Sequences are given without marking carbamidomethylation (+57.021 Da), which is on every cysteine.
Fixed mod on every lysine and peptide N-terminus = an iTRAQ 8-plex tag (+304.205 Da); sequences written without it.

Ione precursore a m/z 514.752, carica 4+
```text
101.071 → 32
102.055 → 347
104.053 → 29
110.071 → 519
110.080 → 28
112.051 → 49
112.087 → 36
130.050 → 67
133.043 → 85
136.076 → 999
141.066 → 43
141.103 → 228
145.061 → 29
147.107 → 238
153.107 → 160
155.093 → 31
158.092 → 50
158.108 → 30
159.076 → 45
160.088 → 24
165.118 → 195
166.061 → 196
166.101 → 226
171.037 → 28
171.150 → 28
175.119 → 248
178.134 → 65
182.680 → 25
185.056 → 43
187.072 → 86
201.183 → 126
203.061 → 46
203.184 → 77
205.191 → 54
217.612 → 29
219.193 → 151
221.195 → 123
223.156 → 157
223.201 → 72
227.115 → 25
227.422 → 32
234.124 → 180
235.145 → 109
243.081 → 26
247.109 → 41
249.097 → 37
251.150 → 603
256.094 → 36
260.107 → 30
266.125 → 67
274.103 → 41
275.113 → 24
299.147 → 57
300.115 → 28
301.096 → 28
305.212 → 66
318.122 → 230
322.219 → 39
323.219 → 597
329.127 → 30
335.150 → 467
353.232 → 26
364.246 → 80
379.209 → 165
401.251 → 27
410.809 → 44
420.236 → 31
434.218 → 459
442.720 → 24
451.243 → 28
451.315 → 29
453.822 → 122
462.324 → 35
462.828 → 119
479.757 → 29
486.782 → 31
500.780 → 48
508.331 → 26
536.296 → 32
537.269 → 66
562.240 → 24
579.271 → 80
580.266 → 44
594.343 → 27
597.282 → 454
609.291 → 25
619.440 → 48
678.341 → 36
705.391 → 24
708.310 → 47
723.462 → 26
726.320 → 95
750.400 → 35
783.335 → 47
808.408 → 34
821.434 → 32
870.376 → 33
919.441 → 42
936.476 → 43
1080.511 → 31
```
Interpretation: LHQMSVADSGEYVCR - high
Calculated monoisotopic mass: 2054.9820 Da; Matched intensity: 44%; Backbone bonds with an ion: 10 of 14; Residues the ladder does not order: L1-S5
Fragment ions: 175.119 -> y1, 335.150 -> y2, 434.218 -> y3, 217.612 -> y3(2+), 597.282 -> y4, 299.147 -> y4(2+), 726.320 -> y5, 783.335 -> y6, 870.376 -> y7, 451.243 -> b5(2+), 500.780 -> b6(2+), 536.296 -> b7(2+), 158.092 -> y1-NH3, 318.122 -> y2-NH3, 579.271 -> y4-H2O, 708.310 -> y5-H2O, 256.094 -> internal-ADS-H2O, 274.103 -> internal-ADS, 101.071 -> imm(Q), 102.055 -> imm(E), 104.053 -> imm(M), 110.071 -> imm(H), 112.087 -> imm(R-NH3), 133.043 -> imm(C(cam)), 136.076 -> imm(Y), 305.212 -> intact tag

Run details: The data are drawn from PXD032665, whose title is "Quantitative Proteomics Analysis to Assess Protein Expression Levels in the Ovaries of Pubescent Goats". The analysed material came from Capra hircus. The sample: strain: Anhui white goat; material: ovary; itraq mix: prepubertal and pubertal ovaries. The digestion used trypsin. MS instrument: Q Exactive HF.